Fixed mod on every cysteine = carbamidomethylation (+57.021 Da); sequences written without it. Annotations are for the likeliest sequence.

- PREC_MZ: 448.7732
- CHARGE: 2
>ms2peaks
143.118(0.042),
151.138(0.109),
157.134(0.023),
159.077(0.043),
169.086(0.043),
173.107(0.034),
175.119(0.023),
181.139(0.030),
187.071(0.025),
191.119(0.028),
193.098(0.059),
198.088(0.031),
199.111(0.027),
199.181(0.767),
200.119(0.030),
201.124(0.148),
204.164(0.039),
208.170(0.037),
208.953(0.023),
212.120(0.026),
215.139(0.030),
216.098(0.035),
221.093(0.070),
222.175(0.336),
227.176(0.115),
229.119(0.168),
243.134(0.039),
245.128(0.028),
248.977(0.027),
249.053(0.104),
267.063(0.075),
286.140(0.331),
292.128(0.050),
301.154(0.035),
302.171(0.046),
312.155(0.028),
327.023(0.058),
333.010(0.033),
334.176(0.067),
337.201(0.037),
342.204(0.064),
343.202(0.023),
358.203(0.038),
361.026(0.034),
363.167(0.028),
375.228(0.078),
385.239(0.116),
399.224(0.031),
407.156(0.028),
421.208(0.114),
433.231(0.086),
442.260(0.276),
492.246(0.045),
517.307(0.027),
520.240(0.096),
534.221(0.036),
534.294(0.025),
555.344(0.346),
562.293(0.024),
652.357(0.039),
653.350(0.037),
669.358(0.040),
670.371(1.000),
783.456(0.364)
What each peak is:
ion	m/z
y1	151.14
GY-CO internal	193.10
a2	199.18
ID-CO internal	201.12
y2-H2O	204.16
GY internal	221.09
y2	222.18
b2	227.18
ID internal	229.12
DLG internal	286.14
GYA internal	292.13
LGY internal	334.18
b3	342.20
b3 13C	343.20
y3	385.24
IDLG internal	399.22
y4	442.26
y5	555.34
y6-H2O	652.36
y6-NH3	653.35
y6	670.37
y7	783.46
First choice: IIDLGYAK[Label:2H(4)]
Probability: 99%
Formula: C42H65[2H]4N9O12 | Theoretical neutral mass: 895.5317 Da | Bonds covered: 7 of 7 | Observed mass: 895.532 Da | Order taken from the database: none

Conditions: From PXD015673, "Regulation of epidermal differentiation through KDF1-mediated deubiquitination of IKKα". Sample: Homo sapiens. Conditions of this sample: material: keratinocytes; treatment: calcium shift; time: 24 h after calcium shift; extract: tandem affinity purification (Ni-NTA and anti-HA); silac mix: heavy HA-His6-KDF1 transfected vs light control. Mass spectrometer used: Q Exactive.